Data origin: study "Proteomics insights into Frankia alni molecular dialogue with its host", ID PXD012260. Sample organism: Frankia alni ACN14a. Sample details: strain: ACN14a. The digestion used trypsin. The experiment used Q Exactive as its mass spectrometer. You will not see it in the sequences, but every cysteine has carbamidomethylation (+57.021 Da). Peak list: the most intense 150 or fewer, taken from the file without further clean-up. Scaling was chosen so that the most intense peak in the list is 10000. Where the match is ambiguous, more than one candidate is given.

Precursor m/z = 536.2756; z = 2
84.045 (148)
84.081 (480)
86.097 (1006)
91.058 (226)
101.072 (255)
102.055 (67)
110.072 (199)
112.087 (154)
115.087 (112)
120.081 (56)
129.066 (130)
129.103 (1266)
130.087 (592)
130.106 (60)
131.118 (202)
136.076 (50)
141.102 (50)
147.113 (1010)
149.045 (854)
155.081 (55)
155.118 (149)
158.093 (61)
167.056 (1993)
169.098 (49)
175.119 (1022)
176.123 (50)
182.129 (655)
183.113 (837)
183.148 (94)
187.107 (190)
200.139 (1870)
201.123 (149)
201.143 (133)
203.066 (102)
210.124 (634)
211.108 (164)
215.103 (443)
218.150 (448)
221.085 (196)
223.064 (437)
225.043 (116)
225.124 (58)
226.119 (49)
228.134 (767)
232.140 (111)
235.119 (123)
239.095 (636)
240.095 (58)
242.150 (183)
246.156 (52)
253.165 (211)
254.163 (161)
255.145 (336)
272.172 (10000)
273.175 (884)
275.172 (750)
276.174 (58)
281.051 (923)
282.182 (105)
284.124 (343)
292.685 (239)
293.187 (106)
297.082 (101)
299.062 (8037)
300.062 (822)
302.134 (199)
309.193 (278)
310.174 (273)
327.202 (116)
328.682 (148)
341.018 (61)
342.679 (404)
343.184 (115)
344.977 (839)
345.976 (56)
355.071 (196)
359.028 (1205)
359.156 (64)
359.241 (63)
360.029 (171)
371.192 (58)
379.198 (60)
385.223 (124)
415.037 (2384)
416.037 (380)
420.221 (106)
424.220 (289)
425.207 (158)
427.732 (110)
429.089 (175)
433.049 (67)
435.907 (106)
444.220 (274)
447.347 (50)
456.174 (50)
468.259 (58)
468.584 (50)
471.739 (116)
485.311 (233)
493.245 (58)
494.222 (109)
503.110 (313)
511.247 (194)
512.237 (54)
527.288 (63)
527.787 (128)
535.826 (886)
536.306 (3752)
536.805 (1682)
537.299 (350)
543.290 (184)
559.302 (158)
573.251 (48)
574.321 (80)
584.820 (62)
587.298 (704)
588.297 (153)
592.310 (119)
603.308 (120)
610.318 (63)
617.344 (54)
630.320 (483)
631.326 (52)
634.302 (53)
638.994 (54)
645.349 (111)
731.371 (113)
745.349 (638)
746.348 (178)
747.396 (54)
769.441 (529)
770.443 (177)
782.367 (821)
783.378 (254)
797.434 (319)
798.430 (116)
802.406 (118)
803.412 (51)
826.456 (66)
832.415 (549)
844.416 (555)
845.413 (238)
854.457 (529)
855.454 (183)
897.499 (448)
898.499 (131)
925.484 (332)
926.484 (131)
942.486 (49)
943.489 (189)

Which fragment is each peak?
84.05 -> immonium Q-NH3; 101.07 -> a1; 112.09 -> immonium R-NH3; 158.09 -> y1-NH3; 175.12 -> y1; 176.12 -> y1 iso1; 200.14 -> a2; 201.14 -> a2 iso1; 210.12 -> b2-H2O; 211.11 -> b2-NH3; 228.13 -> b2; 254.16 -> y2-H2O; 255.15 -> y2-NH3; 272.17 -> y2; 273.18 -> y2 iso1; 284.12 -> int VDS-H2O; 302.13 -> int VDS; 309.19 -> b3-H2O; 310.17 -> b3-NH3; 327.20 -> b3; 359.16 -> int DSVG; 424.22 -> b4-H2O; 425.21 -> b4-NH3; 444.22 -> y4; 511.25 -> b5-H2O; 512.24 -> b5-NH3; 543.29 -> y5; 610.32 -> b6-H2O; 630.32 -> y6; 631.33 -> y6 iso1; 745.35 -> y7; 746.35 -> y7 iso1; 782.37 -> b8-H2O; 783.38 -> b8-H2O iso1; 844.42 -> y8; 845.41 -> y8 iso1; 943.49 -> y9

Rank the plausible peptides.
- QVVDSVGDPR, confident, 99%
Apparently also in the isolation window: LREGMPIGAK, 2+, precursor 536.30. Ions: 147.11 -> y1; 218.15 -> y2; 275.17 -> y3; 485.31 -> y5; 587.30 -> b5; 797.43 -> b7; 854.46 -> b8